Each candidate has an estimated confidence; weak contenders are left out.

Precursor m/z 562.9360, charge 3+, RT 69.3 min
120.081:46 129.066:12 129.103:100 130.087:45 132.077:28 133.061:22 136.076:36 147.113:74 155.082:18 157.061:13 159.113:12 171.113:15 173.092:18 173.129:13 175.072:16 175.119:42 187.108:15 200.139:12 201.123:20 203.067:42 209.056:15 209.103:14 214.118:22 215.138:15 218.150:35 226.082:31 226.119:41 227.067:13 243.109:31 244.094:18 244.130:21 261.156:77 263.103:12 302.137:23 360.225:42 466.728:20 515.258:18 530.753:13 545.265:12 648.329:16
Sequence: NQVAMNPHN[Deamidated]TVFDAK (prob. 70%); else something unlisted (prob. 30%)
Fragment assignments: 120.081 is imm(F) | 129.103 is y1-H2O | 130.087 is y1-NH3 | 147.113 is y1 | 200.139 is y2-H2O | 201.123 is y2-NH3 | 218.150 is y2 | 226.082 is b2-NH3 | 243.109 is b2 | 466.728 is y8^2 | 515.258 is y9^2

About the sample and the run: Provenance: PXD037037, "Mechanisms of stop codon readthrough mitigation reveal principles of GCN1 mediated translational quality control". The study covers Caenorhabditis elegans and Homo sapiens. The protein sample was treated with trypsin for digestion. MS instrument: Q Exactive HF | fragmentation: HCD.